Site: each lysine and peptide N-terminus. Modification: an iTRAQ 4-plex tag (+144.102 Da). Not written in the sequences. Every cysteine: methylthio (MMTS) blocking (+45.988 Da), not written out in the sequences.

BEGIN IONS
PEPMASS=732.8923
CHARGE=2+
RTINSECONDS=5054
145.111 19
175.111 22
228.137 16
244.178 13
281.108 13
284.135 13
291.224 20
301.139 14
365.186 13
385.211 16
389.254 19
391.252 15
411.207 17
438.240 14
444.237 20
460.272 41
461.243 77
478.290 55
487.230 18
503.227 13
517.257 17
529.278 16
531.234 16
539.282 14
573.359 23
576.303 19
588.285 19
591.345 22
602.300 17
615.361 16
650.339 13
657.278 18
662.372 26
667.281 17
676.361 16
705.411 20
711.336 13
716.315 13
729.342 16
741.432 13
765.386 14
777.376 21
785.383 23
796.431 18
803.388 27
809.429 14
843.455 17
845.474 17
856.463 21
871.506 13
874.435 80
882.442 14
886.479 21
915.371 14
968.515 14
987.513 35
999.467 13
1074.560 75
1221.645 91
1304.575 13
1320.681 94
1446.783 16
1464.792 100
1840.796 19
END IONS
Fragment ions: 461.243 = y5; 803.388 = y8; 874.435 = y9; 987.513 = y10; 1074.560 = y11; 1221.645 = y12; 244.178 = b1; 391.252 = b2; 785.383 = y8-18; 529.278 = y11-17(2+); 602.300 = y12-18(2+); 460.272 = b3-18; 573.359 = b4-18; 871.506 = b7-18; 1464.792 = prec; 145.111 = intact tag
Suggested sequence: VFSIAVQDAGGTR, confident
Explained intensity: 42%
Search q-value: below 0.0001
Residues the ladder does not order: V6-D8, A9-R13

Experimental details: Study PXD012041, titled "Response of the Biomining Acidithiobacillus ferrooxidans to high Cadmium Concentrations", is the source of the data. The sample material stems from Acidithiobacillus ferrooxidans ATCC 53993. Recorded for this sample: strain: ATCC 53993; material: cells; itraq mix: control (114), adapted to 100 mM CdSO4 (115), 60 min shock in 75 mM CdSO4 (116). Digested with trypsin. The instrument in this experiment was TripleTOF 5600.